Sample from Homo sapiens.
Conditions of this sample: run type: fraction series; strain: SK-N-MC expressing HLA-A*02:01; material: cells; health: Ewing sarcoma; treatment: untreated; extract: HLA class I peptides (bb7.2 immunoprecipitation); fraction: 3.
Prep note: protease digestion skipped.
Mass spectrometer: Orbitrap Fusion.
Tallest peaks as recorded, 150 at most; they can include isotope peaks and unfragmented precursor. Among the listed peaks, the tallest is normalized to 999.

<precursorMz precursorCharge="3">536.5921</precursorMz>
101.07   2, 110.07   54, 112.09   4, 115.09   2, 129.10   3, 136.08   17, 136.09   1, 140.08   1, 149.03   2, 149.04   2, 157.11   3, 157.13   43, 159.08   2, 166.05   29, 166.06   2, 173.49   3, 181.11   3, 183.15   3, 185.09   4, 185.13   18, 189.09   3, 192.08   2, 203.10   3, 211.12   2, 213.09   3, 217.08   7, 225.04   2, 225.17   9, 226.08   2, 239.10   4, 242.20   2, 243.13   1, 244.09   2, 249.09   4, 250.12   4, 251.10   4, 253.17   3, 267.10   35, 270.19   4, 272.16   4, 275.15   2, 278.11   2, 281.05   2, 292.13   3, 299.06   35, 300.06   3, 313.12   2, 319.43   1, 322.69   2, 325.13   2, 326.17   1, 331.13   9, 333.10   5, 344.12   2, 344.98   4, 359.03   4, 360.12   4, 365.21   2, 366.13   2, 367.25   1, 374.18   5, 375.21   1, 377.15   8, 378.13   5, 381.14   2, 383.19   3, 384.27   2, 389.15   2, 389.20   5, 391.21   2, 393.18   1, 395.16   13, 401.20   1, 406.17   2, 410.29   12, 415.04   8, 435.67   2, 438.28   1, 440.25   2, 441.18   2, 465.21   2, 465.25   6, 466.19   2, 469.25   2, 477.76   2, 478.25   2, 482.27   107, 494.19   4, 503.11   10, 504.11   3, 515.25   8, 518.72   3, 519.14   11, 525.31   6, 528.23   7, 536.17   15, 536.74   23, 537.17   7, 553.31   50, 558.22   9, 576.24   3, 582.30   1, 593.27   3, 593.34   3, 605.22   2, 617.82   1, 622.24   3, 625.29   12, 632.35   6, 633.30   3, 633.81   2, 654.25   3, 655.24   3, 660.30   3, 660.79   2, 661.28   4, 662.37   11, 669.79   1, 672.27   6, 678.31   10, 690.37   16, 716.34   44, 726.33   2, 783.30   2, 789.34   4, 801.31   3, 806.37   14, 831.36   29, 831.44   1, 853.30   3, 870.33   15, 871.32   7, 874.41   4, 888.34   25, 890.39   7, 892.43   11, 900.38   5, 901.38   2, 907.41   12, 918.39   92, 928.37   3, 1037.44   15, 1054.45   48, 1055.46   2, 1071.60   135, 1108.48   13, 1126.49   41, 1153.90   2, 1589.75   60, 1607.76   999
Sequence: RLPDAHSDYARYSG, probability 0.90
PTMs: none
Calculated monoisotopic mass: 1606.7488 Da
Precursor mass error: +3.5 ppm
Cleavages seen: 8 of 13
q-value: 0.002
Source protein: RNA-binding protein 14 (RBM14, Q96PK6)
Order not shown by the fragments: Y9-G14
Ions assigned: 1607.76 p | 482.27 b4 | 918.39 y8 | 110.07 imm H | 553.31 b5 | 716.34 y6 | 1126.49 y10 | 831.36 y7 | 136.08 imm Y | 690.37 b6 | 1037.44 y9-H2O | 1108.48 y10-H2O | 892.43 b8 | 662.37 a6 | 528.23 y9 2+ | 465.25 b4-NH3 | 525.31 a5 | 900.38 y8-H2O | 389.20 b7 2+ | 270.19 b2 | 661.28 y12-NH3 2+ | 874.41 b8-H2O | 112.09 imm R-NH3 | 253.17 b2-NH3 | 465.21 y4-NH3 | 242.20 a2 | 366.13 int SDY | 726.33 y13 2+ | 391.21 int YAR | 660.79 y12-H2O 2+ | 669.79 y12 2+ | 367.25 b3 | 326.17 int LPD